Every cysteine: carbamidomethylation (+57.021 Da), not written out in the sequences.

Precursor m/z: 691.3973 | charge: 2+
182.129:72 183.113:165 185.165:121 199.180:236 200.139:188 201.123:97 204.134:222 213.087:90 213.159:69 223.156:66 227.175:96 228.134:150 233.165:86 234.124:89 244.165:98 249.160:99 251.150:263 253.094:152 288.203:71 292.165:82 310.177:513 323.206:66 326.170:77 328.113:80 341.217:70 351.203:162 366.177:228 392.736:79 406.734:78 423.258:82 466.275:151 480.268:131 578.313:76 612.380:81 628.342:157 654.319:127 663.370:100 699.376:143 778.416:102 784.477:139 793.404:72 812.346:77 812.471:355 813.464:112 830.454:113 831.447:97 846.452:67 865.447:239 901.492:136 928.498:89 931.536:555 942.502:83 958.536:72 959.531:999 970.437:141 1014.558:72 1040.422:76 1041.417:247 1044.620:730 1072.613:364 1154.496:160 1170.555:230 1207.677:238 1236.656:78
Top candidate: KLDRDALFIYK
Reliability: confident
Mods: none
Intensity explained: 41%
Backbone bonds with an ion: 5 of 10
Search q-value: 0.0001
From protein: Enkurin domain-containing protein (LMXM_20_0270, E9AUG8)
Protein's organism: Leishmania mexicana
Observed mass: 1380.780 Da
Ions assigned: y2 = 310.18; y3 = 423.26; b5 = 628.34; b6 = 699.38; b7 = 812.47; b7²⁺ = 406.73; b8 = 959.53; b8²⁺ = 480.27; b9 = 1072.61; y2-H2O = 292.17; y10-NH3 = 1236.66; b8-NH3 = 942.50; a8 = 931.54; a9 = 1044.62

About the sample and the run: The biological source of the sample is Leishmania mexicana MHOM/GT/2001/U1103. The protein sample was treated with trypsin for digestion. Fragmentation was carried out by HCD, with Q Exactive as the instrument.